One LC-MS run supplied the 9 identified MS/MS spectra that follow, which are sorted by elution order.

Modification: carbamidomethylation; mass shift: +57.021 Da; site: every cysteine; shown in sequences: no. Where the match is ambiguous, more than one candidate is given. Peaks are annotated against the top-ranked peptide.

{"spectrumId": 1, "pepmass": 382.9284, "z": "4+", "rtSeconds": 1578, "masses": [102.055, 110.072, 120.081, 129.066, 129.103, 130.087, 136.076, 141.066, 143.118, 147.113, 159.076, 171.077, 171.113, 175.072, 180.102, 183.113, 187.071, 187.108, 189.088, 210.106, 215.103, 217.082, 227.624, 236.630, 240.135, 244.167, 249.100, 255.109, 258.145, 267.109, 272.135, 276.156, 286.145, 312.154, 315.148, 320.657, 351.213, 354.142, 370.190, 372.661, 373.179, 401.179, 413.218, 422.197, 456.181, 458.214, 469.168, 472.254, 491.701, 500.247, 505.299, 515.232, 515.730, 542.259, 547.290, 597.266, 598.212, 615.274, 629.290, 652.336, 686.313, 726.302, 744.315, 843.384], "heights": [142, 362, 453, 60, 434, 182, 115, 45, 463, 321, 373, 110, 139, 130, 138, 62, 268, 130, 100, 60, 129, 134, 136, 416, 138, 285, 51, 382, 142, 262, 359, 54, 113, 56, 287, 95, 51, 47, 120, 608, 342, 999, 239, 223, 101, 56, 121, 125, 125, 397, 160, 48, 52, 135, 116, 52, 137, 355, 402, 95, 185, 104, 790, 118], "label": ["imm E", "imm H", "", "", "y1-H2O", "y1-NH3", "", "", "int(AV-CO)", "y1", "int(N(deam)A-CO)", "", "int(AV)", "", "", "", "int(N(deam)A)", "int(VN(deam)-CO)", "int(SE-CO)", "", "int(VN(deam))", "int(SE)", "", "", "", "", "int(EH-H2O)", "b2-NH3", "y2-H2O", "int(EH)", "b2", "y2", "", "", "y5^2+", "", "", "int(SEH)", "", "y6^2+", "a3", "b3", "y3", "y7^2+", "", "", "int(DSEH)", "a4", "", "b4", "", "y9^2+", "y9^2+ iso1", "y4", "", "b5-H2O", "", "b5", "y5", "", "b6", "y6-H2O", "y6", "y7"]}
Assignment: DREVN(deam)AVDSEHEK [secure]
Modified residues: deamidation on N5; Mass error: +2.8 ppm; Source protein: Insulin-degrading enzyme (IDE, P14735); Taxon: Homo sapiens

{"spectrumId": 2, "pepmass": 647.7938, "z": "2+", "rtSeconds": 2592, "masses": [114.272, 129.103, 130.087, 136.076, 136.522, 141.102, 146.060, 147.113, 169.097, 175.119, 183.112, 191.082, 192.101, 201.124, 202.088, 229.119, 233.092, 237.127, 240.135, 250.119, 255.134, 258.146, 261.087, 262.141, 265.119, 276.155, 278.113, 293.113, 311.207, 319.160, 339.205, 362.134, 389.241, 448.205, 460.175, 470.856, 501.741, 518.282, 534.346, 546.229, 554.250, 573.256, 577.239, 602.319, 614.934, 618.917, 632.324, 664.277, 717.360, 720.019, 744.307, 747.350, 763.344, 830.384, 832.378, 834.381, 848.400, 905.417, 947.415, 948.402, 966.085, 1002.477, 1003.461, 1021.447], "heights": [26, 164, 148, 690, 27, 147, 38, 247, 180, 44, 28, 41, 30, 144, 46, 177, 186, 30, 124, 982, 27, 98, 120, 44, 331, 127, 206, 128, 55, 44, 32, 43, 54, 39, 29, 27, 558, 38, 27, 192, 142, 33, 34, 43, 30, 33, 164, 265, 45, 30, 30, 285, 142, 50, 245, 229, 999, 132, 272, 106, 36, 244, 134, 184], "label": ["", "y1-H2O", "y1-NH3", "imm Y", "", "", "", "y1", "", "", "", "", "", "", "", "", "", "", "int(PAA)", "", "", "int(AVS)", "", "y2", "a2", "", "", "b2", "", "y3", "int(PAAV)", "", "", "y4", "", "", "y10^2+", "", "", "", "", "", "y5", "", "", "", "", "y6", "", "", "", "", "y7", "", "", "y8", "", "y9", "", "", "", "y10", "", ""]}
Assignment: YEPAAVSEQ(deam)GDK [secure]
Modified residues: deamidation on Q9; Mass error: +0.4 ppm; Source protein: Sodium/potassium-transporting ATPase subunit alpha-1 (ATP1A1, P05023); Taxon: Homo sapiens

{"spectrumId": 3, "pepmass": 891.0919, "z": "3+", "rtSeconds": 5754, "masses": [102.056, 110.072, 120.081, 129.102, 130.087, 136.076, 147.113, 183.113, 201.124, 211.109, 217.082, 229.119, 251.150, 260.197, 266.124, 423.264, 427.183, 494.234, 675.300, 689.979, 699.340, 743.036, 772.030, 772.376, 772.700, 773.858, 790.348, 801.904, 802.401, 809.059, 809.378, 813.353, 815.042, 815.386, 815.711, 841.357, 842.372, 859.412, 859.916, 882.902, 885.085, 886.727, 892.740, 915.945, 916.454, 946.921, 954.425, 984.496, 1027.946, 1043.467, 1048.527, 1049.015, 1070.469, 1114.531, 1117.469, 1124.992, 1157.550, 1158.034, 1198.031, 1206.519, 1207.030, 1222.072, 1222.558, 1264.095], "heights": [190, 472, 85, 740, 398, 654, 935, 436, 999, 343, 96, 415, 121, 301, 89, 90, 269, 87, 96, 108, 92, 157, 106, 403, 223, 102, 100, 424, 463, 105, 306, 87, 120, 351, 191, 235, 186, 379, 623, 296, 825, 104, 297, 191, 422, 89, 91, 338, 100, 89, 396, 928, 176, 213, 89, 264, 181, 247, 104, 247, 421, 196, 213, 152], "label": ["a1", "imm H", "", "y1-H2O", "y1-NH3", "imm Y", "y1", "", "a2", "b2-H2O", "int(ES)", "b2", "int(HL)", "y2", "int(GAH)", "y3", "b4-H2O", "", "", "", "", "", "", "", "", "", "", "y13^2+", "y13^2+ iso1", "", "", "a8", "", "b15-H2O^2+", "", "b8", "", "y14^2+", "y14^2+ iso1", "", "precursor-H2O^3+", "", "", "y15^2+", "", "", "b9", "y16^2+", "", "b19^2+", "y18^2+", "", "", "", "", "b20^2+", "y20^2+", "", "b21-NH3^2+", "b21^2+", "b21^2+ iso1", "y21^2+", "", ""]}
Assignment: EVESMGAHLN(deam)AYSTREHTAYYIK [secure]
Modified residues: deamidation on N10; Mass error: +5.8 ppm; Source protein: Cytochrome b-c1 complex subunit 1, mitochondrial (UQCRC1, P31930); Taxon: Homo sapiens

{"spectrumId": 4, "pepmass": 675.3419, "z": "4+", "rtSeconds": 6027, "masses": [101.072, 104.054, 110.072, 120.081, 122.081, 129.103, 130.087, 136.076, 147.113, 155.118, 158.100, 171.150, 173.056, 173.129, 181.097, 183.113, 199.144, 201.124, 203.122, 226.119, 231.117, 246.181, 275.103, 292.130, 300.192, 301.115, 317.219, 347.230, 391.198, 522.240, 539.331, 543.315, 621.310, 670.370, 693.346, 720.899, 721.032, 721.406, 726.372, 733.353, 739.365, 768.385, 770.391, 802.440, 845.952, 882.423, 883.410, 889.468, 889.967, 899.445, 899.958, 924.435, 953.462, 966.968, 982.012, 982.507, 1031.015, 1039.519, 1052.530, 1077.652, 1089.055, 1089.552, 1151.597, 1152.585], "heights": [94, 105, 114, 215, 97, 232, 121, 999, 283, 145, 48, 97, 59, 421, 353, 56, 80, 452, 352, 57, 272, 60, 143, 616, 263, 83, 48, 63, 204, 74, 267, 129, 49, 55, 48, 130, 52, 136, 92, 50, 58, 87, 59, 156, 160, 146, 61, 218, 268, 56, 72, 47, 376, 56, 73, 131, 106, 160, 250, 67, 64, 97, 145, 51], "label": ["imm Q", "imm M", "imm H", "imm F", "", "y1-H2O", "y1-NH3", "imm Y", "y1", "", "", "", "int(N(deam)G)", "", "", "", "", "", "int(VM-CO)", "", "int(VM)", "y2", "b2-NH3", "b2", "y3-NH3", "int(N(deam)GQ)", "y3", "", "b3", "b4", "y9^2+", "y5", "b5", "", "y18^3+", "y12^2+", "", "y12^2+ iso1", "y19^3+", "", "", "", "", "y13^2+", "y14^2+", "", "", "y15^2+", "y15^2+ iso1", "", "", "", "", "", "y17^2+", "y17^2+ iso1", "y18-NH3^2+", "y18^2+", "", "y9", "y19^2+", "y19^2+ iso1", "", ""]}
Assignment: YQVMVN(deam)GQSSYTFDHRIKPEAVK [probable]; else YQVMVNGQ(deam)SSYTFDHRIKPEAVK [outside chance]
Modified residues: deamidation on N6; Mass error: +6.1 ppm; Source protein: Galectin-10 (CLC, Q05315); Taxon: Homo sapiens

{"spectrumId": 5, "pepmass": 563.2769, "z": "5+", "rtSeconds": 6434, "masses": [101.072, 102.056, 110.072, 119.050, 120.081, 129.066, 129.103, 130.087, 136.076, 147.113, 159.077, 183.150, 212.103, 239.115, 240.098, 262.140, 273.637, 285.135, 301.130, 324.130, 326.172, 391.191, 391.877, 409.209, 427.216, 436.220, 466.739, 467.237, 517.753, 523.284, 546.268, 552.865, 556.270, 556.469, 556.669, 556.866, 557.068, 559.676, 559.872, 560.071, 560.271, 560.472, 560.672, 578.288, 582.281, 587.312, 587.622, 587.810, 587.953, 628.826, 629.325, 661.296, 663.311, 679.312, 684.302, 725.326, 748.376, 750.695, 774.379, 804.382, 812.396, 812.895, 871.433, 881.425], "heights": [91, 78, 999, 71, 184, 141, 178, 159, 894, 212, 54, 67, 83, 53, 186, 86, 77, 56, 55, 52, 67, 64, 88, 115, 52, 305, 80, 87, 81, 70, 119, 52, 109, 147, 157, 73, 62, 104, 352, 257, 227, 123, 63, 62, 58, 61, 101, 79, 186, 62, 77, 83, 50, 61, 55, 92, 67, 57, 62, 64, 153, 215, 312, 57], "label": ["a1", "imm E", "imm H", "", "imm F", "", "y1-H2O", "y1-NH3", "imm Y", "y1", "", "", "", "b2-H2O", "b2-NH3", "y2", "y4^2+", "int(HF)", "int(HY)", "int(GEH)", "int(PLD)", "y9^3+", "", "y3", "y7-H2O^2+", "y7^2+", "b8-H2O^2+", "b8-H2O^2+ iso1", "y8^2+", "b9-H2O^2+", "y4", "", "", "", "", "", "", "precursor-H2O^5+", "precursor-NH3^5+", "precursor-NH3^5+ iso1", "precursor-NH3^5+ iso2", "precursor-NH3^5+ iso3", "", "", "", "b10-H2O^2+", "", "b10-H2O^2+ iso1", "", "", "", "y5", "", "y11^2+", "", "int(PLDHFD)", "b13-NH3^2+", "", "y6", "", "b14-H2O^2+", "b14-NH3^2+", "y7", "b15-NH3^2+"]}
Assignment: QQESLARHLQTYGEHYPLDHFDK [probable]
Modified residues: none; Mass error: +4.1 ppm; Source protein: 2-oxoisovalerate dehydrogenase subunit alpha, mitochondrial (BCKDHA, P12694); Taxon: Homo sapiens

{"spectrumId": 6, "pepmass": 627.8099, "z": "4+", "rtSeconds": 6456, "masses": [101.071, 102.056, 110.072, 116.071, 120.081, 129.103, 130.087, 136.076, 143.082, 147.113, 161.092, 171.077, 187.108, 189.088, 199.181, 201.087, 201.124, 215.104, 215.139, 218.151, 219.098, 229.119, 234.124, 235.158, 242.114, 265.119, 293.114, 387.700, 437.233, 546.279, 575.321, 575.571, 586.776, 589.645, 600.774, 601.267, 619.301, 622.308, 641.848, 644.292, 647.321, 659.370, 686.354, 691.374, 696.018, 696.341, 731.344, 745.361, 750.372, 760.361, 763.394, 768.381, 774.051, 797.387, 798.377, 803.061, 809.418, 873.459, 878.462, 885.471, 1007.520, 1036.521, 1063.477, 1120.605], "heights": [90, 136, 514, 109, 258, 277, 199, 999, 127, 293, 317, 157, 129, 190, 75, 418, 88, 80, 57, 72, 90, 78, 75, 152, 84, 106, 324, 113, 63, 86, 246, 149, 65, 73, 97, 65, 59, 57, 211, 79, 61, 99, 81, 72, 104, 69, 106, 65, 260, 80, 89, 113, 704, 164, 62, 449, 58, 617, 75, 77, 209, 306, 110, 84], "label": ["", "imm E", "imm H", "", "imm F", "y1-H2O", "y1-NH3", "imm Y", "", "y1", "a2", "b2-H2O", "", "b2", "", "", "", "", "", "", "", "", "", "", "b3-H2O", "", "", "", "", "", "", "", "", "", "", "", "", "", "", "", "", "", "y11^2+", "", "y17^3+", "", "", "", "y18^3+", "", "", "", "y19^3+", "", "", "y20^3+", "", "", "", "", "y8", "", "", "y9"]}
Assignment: TSAYSRNDELNHLEEEGRFLK [probable]
Modified residues: none; Mass error: +2.6 ppm; Source protein: E3 ubiquitin-protein ligase RNF213 (RNF213, Q63HN8); Taxon: Homo sapiens

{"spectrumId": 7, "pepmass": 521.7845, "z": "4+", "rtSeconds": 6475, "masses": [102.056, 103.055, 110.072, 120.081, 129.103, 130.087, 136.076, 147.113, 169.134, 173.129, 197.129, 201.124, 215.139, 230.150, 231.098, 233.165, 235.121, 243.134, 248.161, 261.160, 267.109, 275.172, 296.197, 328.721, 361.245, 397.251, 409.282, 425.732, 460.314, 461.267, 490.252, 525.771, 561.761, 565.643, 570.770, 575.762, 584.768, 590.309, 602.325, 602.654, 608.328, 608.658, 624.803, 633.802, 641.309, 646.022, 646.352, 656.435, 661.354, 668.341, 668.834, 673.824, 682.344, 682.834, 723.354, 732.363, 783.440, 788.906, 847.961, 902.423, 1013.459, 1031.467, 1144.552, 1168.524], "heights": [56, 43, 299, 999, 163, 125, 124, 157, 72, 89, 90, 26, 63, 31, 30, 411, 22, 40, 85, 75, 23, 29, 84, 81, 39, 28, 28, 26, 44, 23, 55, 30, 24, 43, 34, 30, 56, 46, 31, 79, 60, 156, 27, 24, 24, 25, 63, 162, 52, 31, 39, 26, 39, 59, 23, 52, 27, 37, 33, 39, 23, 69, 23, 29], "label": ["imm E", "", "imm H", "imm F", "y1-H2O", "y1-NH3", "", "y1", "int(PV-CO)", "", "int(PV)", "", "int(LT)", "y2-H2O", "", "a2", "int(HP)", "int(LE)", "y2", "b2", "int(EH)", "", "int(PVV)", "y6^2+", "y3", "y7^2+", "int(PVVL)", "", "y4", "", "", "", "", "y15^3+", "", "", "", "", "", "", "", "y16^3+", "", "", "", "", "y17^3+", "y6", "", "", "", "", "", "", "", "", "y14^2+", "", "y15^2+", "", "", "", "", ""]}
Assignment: FLEEATRVSQ(deam)EHPVVLTK [secure]
Modified residues: deamidation on Q10; Mass error: +6.7 ppm; Source protein: Carbamoyl-phosphate synthase [ammonia], mitochondrial (CPS1, P31327); Taxon: Homo sapiens

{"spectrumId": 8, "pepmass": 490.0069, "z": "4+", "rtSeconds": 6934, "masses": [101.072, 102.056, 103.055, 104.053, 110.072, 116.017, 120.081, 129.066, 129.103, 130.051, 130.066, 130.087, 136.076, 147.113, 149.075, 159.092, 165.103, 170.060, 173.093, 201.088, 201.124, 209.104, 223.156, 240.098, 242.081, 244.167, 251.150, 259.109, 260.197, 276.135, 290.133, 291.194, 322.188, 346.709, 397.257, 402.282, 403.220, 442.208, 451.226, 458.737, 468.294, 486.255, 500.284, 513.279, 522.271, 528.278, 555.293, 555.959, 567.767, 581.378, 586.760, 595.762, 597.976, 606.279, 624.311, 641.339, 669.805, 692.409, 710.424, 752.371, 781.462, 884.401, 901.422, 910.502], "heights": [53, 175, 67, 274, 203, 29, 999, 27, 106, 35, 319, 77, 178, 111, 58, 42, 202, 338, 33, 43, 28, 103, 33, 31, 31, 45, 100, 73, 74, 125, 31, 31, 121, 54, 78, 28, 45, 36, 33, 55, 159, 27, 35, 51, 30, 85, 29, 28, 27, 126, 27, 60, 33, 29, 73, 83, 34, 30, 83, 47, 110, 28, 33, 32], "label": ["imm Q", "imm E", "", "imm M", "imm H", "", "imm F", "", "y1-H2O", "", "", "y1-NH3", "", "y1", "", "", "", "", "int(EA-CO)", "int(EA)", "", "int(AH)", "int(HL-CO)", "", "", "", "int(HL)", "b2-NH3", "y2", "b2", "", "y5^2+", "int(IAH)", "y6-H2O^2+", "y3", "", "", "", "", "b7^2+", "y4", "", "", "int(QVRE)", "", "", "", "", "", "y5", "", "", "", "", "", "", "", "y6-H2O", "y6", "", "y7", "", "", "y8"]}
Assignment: FQQVREQMEAEIAHLK [secure]
Modified residues: none; Mass error: +5.0 ppm; Source protein: Kinectin (KTN1, Q86UP2); Taxon: Homo sapiens

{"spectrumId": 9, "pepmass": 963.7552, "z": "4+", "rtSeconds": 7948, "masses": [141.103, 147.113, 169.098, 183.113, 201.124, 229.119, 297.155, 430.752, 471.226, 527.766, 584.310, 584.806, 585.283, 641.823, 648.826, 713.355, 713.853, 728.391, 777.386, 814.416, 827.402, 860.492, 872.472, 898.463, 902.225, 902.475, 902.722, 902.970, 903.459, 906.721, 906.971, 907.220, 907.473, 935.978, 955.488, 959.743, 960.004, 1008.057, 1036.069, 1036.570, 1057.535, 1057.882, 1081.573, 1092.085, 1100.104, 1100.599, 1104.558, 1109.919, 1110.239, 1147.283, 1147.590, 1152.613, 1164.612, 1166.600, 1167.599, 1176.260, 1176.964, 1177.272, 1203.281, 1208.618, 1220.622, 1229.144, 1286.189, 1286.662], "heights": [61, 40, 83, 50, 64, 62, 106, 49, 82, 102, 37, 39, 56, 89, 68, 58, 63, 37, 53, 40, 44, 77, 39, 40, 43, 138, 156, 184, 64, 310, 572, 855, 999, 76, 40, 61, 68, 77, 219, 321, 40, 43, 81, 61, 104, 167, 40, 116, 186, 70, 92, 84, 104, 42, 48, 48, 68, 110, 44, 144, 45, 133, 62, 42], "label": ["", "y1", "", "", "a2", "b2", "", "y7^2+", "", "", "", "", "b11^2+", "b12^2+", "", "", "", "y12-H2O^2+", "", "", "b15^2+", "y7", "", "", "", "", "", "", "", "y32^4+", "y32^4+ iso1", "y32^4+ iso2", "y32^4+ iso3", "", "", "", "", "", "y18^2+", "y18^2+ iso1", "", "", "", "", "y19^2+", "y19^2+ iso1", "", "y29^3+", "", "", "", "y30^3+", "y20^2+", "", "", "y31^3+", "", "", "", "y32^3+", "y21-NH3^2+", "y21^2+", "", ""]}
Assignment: LDPAQSASRENLLEEQGSIALRQEQIDNQTRITK [probable]
Modified residues: none; Mass error: +3.7 ppm; Source protein: Spectrin alpha chain, non-erythrocytic 1 (SPTAN1, Q13813); Taxon: Homo sapiens

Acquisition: Source organism: Homo sapiens. The sample: method: Q Exactive, LC-MS/MS. Proteolysis: trypsin. Frag. method: HCD.